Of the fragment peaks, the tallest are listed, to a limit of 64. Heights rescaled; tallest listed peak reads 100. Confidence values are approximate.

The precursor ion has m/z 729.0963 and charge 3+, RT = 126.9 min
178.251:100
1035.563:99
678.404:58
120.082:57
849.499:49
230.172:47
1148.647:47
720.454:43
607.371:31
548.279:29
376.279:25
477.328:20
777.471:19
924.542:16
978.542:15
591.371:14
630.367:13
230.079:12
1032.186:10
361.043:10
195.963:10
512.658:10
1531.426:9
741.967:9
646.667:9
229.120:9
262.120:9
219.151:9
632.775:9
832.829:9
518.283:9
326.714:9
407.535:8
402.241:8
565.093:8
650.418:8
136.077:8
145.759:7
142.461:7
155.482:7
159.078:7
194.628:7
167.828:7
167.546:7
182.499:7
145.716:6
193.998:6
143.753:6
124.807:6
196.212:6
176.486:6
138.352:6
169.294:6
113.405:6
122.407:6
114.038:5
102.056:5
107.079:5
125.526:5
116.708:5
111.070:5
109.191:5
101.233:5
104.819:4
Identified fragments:
y1 +K[+229.1629] 376.279
y2 +T 477.328
y3 +N 591.371
y4 +S 678.404
y5 +V 777.471
y6 +F 924.542
b3 +[+229.1629]-YTL 607.371
b4 +L 720.454
b5 +E 849.499
b6 +E 978.542
b7 +G 1035.563
b8 +L 1148.647
imm E 102.056
imm F 120.082
imm Y 136.077
cleaved tag 230.172
Candidate peptides:
  [+229.1629]-YTLLEEGLIFVSNTK[+229.1629] (confidence 99%)
Formula: C96[13C]8H167N19[15N]2O29
Calculated mass: 2184.2448 Da
Mass error: +10.2 ppm
Explained intensity: 54%
Cleavages seen: 12 of 14
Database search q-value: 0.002
Protein: Putative cell wall binding repeat 2-containing protein (Dhaf_4483, B8FWI6)
Species: Desulfitobacterium hafniense
Neutral mass: 2184.267 Da
Specificity: one end was not made by the enzyme
Order not shown by the fragments: Y1-L3

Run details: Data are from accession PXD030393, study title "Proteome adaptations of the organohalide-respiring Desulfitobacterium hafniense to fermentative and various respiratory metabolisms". Organism(s): Desulfitobacterium hafniense DCB-2. Sample details: strain: DCB-2; material: cells; extract: OFF-Gel peptide fraction; fraction: 01. Cleaved with trypsin. Peptides were fragmented with HCD and the spectra were recorded on Orbitrap Fusion Lumos.